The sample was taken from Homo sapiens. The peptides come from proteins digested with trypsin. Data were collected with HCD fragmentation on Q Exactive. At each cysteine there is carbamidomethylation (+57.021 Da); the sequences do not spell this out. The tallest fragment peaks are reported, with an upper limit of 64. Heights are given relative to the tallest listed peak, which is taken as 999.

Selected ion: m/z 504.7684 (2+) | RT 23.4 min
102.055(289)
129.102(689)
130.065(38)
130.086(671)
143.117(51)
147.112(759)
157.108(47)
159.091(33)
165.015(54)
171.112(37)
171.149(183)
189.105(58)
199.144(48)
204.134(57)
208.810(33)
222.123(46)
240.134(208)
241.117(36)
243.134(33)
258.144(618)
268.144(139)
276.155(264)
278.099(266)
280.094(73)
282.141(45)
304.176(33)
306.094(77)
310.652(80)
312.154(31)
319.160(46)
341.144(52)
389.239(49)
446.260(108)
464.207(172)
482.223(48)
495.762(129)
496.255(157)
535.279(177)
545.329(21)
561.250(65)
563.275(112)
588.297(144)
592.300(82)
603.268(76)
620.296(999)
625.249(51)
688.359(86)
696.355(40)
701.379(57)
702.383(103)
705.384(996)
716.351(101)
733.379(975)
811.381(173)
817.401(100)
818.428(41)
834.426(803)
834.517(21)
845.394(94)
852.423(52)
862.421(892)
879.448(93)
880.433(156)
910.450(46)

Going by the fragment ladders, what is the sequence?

Charge 2+ and m/z 504.7684 put the neutral mass of the precursor at 1007.522 Da.

y fragments, read from the C-terminus, starting with one water and one proton (19.018):
y1 147.112: +128.094 = K
y2 276.155: +129.043 = perhaps E
y3 389.239: +113.084 = L/I
y4 446.260: +57.021 = G
y5 545.329: +99.069 = V
y7 852.423: +307.094 = a gap (could be C(+57.02) + F, in either order)
From the last y ion to the whole peptide (MH+): 156.11 = R

b ladder, read from the N-terminal end, beginning with a proton (1.007):
b2 304.176: +303.169 = a gap (could be F + R, in either order)
b3 464.207: +160.031 = C(+57.02)
b4 563.275: +99.068 = V
b5 620.296: +57.021 = G
b6 733.379: +113.083 = L/I
b7 862.421: +129.042 = perhaps E
Last b ion to whole peptide (MH+, less water): 128.10 = K

Across the two ladders, b 304.176 to the complement of y 852.423: 147.06 = F

Sequence with mass gaps: RFCVGL[129.042]K. I and L are not distinguished.

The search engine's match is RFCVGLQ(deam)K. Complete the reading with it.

Q(deam) weighs 129.043, for the gap of 129.042.
Total: 1007.522 Da calculated, 1007.522 Da from the precursor.

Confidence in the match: confident, 99%
Fragment assignments: 147.112 (y1); 276.155 (y2); 389.239 (y3); 446.260 (y4); 545.329 (y5); 852.423 (y7); 304.176 (b2); 464.207 (b3); 563.275 (b4); 282.141 (b4++); 620.296 (b5); 310.652 (b5++); 733.379 (b6); 862.421 (b7); 129.102 (y1-H2O); 130.086 (y1-NH3); 258.144 (y2-H2O); 603.268 (b5-NH3); 716.351 (b6-NH3); 845.394 (b7-NH3); 535.279 (a4); 592.300 (a5); 705.384 (a6); 834.426 (a7); 495.762 (prec-H2O++); 496.255 (prec-NH3++); 143.117 (int(GL-CO)); 171.112 (int(GL)); 243.134 (int(LQ(deam)))